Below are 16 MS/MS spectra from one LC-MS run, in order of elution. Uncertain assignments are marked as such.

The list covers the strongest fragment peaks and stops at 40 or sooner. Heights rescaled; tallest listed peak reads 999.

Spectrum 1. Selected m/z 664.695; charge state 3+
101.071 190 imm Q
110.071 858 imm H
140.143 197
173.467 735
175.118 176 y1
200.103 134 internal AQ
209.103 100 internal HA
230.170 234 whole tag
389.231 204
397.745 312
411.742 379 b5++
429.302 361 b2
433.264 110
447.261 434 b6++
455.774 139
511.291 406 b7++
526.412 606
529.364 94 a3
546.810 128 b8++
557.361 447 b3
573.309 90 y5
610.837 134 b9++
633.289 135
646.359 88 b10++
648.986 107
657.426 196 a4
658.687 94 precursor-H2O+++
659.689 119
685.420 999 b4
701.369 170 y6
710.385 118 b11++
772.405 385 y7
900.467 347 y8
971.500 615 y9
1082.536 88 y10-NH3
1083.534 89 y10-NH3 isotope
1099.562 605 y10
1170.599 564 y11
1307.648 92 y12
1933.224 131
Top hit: K[TMT6plex]AQQHAQAQAQAQAQR
Confidence: 75%
Other contenders: [TMT6plex]-KAQQHAQAQAQAQAQR 20%
The fragments leave the site open.
Observed mass: 1991.063 Da

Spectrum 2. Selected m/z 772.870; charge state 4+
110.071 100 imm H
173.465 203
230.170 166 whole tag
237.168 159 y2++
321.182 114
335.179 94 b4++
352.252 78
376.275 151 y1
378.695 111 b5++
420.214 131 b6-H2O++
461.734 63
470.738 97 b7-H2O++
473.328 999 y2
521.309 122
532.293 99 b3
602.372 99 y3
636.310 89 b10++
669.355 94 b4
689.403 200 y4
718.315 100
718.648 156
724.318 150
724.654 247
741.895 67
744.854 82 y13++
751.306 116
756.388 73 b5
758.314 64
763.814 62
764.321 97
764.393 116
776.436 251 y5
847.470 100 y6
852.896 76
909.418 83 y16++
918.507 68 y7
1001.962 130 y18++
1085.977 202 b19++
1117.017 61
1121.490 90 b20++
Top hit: [TMT6plex]-SQSHSTTQGQNSQSASSTDAASSEPK[TMT6plex], carrying a sodium ion in place of a proton (+21.982 Da) at an undetermined site
Confidence: 90%
Observed mass: 3087.451 Da

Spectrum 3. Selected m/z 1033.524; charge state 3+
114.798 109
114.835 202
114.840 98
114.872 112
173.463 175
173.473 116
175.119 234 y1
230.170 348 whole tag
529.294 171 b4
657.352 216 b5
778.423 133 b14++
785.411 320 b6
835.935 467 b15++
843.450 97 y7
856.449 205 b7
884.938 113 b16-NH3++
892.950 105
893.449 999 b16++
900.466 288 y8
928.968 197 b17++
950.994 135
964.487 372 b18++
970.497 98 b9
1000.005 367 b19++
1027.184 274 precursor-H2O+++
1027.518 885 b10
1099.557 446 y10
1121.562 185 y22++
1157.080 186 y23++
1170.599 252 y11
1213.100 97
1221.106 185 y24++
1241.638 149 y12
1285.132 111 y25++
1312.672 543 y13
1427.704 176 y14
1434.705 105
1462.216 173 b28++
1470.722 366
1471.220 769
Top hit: [TMT6plex]-GGGQQQAGGGGGGK[TMT6plex]DDAAAAQGGQQQNLR picked at isotope +1
Confidence: 99%
Modifications: a TMT 6/10/11-plex tag on the N-terminus and a TMT 6/10/11-plex tag on K14
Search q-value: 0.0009
Observed mass: 3097.550 Da (M+1 peak)

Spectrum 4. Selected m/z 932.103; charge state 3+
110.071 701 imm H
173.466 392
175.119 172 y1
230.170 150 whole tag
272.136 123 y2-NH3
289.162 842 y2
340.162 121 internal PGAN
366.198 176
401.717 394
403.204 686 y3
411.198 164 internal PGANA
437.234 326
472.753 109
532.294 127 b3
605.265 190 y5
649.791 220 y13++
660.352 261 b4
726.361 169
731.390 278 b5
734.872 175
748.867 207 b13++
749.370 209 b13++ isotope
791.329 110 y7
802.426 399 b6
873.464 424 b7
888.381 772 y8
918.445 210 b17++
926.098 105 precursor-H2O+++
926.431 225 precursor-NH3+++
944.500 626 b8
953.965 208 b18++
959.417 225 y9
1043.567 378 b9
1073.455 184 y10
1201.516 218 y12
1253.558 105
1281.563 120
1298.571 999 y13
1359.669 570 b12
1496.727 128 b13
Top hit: [TMT6plex]-SSQQAAAAVSNDHPGANAPGESN[Deamidated]NNR
Confidence: 65%
Other contenders: [TMT6plex]-SSQQAAAAVSNDHPGANAPGESNN[Deamidated]NR 35%
The fragments leave the site open.
Observed mass: 2793.287 Da

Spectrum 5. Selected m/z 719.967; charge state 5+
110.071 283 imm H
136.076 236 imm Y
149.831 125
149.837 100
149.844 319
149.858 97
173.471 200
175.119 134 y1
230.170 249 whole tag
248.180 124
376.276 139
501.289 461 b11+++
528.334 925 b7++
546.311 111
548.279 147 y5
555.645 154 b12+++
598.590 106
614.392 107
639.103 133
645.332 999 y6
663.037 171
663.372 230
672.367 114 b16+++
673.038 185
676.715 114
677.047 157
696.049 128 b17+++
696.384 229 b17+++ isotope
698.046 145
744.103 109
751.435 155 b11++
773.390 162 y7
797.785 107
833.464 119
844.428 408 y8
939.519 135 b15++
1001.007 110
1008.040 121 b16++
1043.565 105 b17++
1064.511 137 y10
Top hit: [TMT6plex]-K[TMT6plex]PVGTGGPPHDYVGGHAPSNM[Oxidation]GYAQPGSQTR picked at isotope +1
Confidence: 85%
Modifications: a TMT 6/10/11-plex tag on the N-terminus, a TMT 6/10/11-plex tag on K1 and oxidation on M21
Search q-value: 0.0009
Observed mass: 3594.799 Da (M+1 peak)

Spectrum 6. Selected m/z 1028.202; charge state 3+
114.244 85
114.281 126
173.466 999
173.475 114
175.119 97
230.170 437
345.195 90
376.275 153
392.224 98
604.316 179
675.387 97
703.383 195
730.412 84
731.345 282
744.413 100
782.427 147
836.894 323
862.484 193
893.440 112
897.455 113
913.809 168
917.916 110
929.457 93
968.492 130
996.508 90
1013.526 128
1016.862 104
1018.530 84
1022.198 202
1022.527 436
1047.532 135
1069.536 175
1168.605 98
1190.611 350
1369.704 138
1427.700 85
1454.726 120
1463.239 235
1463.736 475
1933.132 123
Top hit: unassigned
Observed mass: 3081.584 Da

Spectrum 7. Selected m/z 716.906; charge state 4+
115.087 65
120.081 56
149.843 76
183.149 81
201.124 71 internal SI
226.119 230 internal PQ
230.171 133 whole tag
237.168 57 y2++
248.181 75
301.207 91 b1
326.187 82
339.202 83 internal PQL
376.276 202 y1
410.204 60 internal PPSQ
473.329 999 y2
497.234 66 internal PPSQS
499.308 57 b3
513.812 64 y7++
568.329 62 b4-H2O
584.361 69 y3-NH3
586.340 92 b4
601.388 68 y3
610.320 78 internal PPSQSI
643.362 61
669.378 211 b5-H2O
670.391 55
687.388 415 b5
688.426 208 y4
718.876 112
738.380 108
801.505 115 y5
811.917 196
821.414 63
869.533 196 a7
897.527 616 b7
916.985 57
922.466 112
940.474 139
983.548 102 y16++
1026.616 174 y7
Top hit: [TMT6plex]-APTSTPLPPSQSIQTTPQLSQPK[TMT6plex] picked at isotope +2
Confidence: 98%
Modifications: a TMT 6/10/11-plex tag on the N-terminus and a TMT 6/10/11-plex tag on K23
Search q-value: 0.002
Observed mass: 2863.595 Da (M+2 peak)

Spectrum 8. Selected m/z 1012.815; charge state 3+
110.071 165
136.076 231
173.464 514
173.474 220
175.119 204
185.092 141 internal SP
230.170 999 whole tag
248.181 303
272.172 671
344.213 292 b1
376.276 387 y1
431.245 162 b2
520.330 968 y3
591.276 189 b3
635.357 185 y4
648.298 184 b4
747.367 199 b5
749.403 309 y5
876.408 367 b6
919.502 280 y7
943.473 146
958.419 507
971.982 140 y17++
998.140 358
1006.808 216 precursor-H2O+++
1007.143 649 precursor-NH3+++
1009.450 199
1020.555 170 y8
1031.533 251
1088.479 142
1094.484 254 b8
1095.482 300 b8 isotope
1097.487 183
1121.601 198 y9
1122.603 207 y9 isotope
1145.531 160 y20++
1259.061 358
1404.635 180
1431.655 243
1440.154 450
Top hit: [TMT6plex]-NSC[Carbamidomethyl]GVEMSPSTLTGQDTTGINDGSK[TMT6plex] plus a sodium ion in place of a proton (+21.982 Da), site not determined
Confidence: 90%
Observed mass: 3035.423 Da

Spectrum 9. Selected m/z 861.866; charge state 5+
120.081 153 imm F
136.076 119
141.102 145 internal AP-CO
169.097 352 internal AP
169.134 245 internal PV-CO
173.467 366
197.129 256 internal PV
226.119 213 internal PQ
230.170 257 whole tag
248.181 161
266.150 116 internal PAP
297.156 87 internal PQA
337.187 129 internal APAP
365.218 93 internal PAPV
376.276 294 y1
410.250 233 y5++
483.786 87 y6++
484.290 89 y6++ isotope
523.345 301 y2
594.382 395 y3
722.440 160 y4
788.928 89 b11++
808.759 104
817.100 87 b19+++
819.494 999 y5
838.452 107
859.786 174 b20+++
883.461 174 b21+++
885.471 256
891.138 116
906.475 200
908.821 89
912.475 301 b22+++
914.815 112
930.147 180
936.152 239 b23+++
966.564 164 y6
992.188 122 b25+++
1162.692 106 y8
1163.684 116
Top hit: [TMT6plex]-TVGGSTK[TMT6plex]PQM[Oxidation]DNRPTTTTTQASAPAPAPVFPQAFK[TMT6plex] picked at isotope +1
Confidence: 75%
Other contenders: [TMT6plex]-TVGGSTK[TMT6plex]PQM[Oxidation]DN[Deamidated]RPTTTTTQASAPAPAPVFPQAFK[TMT6plex] 10%
The extra dalton could be deamidation or an isotope peak.
Observed mass: 4304.294 Da (M+1 peak)

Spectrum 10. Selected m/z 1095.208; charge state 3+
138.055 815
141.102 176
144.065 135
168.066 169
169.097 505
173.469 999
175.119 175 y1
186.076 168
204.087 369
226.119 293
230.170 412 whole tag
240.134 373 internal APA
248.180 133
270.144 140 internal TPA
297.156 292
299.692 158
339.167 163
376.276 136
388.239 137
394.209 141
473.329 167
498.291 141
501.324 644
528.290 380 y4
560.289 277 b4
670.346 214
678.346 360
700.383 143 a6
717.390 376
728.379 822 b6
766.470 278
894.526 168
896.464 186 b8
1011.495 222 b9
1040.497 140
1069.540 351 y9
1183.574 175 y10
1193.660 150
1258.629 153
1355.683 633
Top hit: [TMT6plex]-N[Deamidated]GGTPAPAN[Deamidated]GTTVLPATSFDNPTSQQPQQR
Confidence: 85%
Modifications: a TMT 6/10/11-plex tag on the N-terminus, deamidation on N1 and deamidation on N9
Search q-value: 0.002
Observed mass: 3282.602 Da

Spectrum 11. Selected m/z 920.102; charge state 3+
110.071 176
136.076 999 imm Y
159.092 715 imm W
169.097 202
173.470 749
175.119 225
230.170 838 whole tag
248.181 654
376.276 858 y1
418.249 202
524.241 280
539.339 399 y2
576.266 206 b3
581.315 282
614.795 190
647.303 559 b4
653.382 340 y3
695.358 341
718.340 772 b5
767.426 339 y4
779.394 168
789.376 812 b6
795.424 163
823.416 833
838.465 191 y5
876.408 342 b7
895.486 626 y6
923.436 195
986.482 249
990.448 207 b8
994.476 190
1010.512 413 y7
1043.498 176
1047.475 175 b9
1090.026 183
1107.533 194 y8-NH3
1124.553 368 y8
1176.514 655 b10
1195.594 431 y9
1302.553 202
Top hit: [TMT6plex]-DC[Carbamidomethyl]AAAASNGEWSIANN[Deamidated]GANNYK[TMT6plex] picked at isotope +1
Confidence: 90%
Modifications: a TMT 6/10/11-plex tag on the N-terminus, carbamidomethylation on C2, deamidation on N16 and a TMT 6/10/11-plex tag on K22
Observed mass: 2757.284 Da (M+1 peak)

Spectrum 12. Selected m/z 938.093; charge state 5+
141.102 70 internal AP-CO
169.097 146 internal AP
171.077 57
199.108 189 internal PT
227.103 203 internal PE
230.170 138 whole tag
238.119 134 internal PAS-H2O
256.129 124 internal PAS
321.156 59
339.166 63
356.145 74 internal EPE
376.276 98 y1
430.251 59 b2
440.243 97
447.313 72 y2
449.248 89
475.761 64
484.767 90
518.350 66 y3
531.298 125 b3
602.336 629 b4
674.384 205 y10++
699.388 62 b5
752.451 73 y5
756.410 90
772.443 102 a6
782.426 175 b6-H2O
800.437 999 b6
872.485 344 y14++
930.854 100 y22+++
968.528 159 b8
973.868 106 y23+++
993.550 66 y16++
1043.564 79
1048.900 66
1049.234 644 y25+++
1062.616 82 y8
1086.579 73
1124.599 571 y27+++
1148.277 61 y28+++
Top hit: [TMT6plex]-AETAPTPASTSAPEPEETTSTGK[TMT6plex]LEPALDREPNVSFAAK[TMT6plex] picked at isotope +1
Confidence: 99%
Modifications: a TMT 6/10/11-plex tag on the N-terminus, a TMT 6/10/11-plex tag on K23 and a TMT 6/10/11-plex tag on K39
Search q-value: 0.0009
Observed mass: 4685.429 Da (M+1 peak)

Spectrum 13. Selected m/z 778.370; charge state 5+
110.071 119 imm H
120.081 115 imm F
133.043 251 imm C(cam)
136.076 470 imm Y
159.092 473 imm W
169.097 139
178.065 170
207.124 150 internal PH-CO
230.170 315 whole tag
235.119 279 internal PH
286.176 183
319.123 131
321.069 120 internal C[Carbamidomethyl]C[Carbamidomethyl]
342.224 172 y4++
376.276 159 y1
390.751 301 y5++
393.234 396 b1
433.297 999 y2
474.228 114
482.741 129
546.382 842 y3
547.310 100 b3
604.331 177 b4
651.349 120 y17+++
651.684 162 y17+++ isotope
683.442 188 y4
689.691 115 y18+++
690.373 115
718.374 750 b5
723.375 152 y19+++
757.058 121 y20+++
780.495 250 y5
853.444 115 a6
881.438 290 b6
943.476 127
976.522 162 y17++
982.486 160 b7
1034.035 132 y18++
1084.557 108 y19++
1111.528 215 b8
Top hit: [TMT6plex]-YPGGNYTEC[Carbamidomethyl]C[Carbamidomethyl]WTTN[Deamidated]GTGQFRPGDAANPHIGK[TMT6plex] picked at isotope +2
Confidence: 90%
Modifications: a TMT 6/10/11-plex tag on the N-terminus, carbamidomethylation on C9, carbamidomethylation on C10, deamidation on N14 and a TMT 6/10/11-plex tag on K31
Observed mass: 3886.814 Da (M+2 peak)

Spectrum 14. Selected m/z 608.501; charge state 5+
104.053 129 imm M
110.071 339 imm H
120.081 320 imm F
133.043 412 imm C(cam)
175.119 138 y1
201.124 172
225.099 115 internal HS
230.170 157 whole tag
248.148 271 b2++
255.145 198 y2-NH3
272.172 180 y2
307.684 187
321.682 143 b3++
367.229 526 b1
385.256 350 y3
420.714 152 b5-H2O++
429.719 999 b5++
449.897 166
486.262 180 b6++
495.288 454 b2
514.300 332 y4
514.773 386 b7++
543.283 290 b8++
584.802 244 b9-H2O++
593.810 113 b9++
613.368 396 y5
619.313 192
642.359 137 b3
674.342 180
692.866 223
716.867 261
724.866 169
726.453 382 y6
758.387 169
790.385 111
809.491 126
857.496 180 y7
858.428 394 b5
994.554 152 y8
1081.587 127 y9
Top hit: [TMT6plex]-HQFTDLGGTC[Carbamidomethyl]LM[Oxidation]PN[Deamidated]HSHMLVELPR picked at isotope +2
Confidence: 55%
Other contenders: [TMT6plex]-HQFTDLGGTC[Carbamidomethyl]LM[Oxidation]PNHSHMLVELPR picked at isotope +3 35%
The extra dalton could be deamidation or an isotope peak.
Observed mass: 3037.469 Da (M+2 peak)

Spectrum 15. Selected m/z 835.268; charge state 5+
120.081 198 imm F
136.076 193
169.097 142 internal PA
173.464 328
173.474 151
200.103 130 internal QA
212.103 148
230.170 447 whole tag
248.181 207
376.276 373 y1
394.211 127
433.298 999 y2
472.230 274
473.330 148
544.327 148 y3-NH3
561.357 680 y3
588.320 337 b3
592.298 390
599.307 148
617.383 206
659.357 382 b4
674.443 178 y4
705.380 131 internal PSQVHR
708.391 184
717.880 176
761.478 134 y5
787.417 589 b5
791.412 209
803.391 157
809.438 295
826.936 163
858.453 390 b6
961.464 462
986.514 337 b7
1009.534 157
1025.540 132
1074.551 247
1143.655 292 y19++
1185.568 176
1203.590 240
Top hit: [TMT6plex]-TEQAQAQQTLSTQQIPSQVHRPPPTLPAFSLQGK[TMT6plex] picked at isotope +1
Confidence: 85%
Modifications: a TMT 6/10/11-plex tag on the N-terminus and a TMT 6/10/11-plex tag on K34
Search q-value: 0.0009
Observed mass: 4171.304 Da (M+1 peak)

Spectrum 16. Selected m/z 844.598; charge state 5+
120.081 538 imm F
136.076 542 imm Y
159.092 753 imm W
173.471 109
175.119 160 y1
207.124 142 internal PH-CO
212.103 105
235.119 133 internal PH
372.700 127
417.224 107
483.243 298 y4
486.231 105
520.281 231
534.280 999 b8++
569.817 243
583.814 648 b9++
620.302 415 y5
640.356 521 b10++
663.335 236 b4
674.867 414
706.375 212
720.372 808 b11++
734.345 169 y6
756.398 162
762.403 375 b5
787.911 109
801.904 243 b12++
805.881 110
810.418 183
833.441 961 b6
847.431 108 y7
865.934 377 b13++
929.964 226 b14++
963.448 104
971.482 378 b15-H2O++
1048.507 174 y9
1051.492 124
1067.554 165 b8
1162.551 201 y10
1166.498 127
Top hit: [TMT6plex]-AC[Carbamidomethyl]TTVAPHVLC[Carbamidomethyl]YQQTFWNSN[Deamidated]GNYINSNLNHGHNR picked at isotope +1
Confidence: 35%
Other contenders: [TMT6plex]-AC[Carbamidomethyl]TTVAPHVLC[Carbamidomethyl]YQQTFWNSNGN[Deamidated]YINSNLNHGHNR picked at isotope +1 20%; [TMT6plex]-AC[Carbamidomethyl]TTVAPHVLC[Carbamidomethyl]YQQTFWNSN[Deamidated]GN[Deamidated]YINSNLNHGHNR 20%
The extra dalton could be deamidation or an isotope peak.
Observed mass: 4217.954 Da (M+1 peak)

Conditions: Source species: Thermochaetoides thermophila. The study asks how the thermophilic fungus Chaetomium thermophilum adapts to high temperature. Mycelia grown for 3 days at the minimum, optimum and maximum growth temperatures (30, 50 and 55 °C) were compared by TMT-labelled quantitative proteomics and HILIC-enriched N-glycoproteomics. Digestion of the proteins employed trypsin. Measured on Q Exactive Plus (HCD).